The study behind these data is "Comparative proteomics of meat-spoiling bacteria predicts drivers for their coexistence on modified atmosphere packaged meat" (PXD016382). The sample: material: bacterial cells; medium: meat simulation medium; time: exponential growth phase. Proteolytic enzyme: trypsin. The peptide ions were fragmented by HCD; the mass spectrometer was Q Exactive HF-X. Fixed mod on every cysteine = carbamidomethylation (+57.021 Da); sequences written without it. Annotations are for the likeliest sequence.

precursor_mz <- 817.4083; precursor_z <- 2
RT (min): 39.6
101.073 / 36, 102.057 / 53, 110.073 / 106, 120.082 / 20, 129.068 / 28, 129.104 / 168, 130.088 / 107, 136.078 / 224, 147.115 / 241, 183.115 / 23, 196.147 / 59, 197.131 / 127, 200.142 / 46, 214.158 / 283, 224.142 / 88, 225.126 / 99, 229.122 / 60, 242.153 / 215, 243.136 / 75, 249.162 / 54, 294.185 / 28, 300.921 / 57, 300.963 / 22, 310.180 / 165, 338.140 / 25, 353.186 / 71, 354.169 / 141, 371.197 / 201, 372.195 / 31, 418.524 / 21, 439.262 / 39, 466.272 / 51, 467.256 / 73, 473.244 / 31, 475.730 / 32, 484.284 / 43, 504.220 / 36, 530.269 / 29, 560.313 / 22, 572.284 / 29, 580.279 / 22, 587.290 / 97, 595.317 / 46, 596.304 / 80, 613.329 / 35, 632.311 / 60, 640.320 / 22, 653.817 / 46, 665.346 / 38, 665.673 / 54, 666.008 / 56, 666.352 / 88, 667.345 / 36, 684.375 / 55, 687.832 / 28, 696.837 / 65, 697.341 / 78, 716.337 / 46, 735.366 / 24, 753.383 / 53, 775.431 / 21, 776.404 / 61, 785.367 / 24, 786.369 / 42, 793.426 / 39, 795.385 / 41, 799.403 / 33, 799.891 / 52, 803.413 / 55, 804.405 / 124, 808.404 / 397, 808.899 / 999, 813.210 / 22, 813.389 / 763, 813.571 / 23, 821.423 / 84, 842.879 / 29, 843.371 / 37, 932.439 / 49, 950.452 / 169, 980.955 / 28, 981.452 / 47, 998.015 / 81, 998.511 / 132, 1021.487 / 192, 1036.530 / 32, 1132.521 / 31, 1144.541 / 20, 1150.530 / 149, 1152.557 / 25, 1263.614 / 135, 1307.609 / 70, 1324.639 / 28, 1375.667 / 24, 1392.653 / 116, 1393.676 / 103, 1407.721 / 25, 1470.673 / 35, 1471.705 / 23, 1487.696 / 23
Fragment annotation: 147.115 [y1 +K], 310.180 [y2 +Y], 473.244 [y3 +Y], 530.269 [y4 +G], 587.290 [y5 +G], 716.337 [y6 +E], 813.389 [y7 +P], 950.452 [y8 +H], 475.730 [y8++], 1021.487 [y9 +A], 1150.530 [y10 +E], 1263.614 [y11 +L], 632.311 [y11++], 1392.653 [y12 +E], 696.837 [y12++], 753.383 [y13++ +L], 242.153 [b2 +QL], 371.197 [b3 +E], 484.284 [b4 +L], 613.329 [b5 +E], 684.375 [b6 +A], 821.423 [b7 +H], 1324.639 [b12], 1487.696 [b13 +Y], 129.104 [y1-H2O], 130.088 [y1-NH3], 795.385 [y7-H2O], 932.439 [y8-H2O], 1132.521 [y10-H2O], 687.832 [y12-H2O++], 224.142 [b2-H2O], 225.126 [b2-NH3], 353.186 [b3-H2O], 354.169 [b3-NH3], 466.272 [b4-H2O], 467.256 [b4-NH3], 595.317 [b5-H2O], 596.304 [b5-NH3], 666.352 [b6-H2O], 667.345 [b6-NH3], 803.413 [b7-H2O], 804.405 [b7-NH3], 1144.541 [b11-NH3], 572.284 [b11-H2O++], 1307.609 [b12-NH3], 653.817 [b12-H2O++], 1470.673 [b13-NH3], 101.073 [a1], 214.158 [a2], 793.426 [a7], 808.404 [prec-H2O++], 808.899 [prec-NH3++], 243.136 [int LE], 504.220 [int PEGGY], 102.057 [immonium E], 110.073 [immonium H], 136.078 [immonium Y], 697.341 [y12++ isotope]
Peptide call: QLELEAHPEGGYYK [secure]
Chemical formula: C74H108N18O24 | Theoretical neutral mass: 1632.7784 Da | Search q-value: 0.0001 | From protein: Cupin domain-containing protein (RAK27_03940, A0AAW9JYM2) | Location: 12-25